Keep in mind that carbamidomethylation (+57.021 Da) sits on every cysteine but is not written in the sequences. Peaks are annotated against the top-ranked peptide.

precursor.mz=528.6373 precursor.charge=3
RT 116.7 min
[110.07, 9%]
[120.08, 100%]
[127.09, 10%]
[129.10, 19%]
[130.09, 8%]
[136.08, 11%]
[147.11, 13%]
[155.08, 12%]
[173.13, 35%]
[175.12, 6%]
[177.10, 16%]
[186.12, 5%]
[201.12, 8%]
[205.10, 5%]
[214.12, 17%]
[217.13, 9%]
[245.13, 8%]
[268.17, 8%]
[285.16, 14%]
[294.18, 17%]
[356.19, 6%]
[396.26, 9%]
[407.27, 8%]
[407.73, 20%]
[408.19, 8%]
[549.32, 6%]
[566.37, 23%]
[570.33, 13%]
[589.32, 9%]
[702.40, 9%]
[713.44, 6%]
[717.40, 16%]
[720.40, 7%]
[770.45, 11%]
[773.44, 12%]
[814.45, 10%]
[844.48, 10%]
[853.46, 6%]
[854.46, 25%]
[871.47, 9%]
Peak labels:
m/z 147.11: y1 +K
m/z 294.18: y2 +F
m/z 407.27: y3 +I
m/z 570.33: y4 +Y
m/z 717.40: y5 +F
m/z 814.45: y6 +P
m/z 407.73: y6 2+
m/z 871.47: y7 +G
m/z 396.26: b4
m/z 566.37: b6 +IG
m/z 713.44: b7 +F
m/z 770.45: b8 +G
m/z 589.32: b11 2+ +PFY
m/z 129.10: y1-H2O
m/z 130.09: y1-NH3
m/z 127.09: internal PG-CO
m/z 155.08: internal PG
m/z 177.10: internal GF-CO
m/z 205.10: internal GF
m/z 217.13: internal PF-CO
m/z 245.13: internal PF
m/z 268.17: internal PGI
m/z 408.19: internal PFY
m/z 120.08: immonium F
m/z 136.08: immonium Y
Leading candidate: KPGIIGFGPFYIFK
Posterior probability: 0.99
Chemical formula: C82H118N16O16 | Theoretical neutral mass: 1582.8912 Da | Mass error: -0.7 ppm | Share of listed intensity explained: 68% | Cleavages seen: 9 of 13 | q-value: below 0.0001 | Protein's organism: Nematostella vectensis | Observed mass: 1582.890 Da | Stretches of unproven order: K1-I4, I5-G6

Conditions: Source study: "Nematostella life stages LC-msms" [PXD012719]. Taxon: Nematostella vectensis. The enzyme used for digestion was trypsin. The mass spectrometer used was Q Exactive, with HCD as the fragmentation method.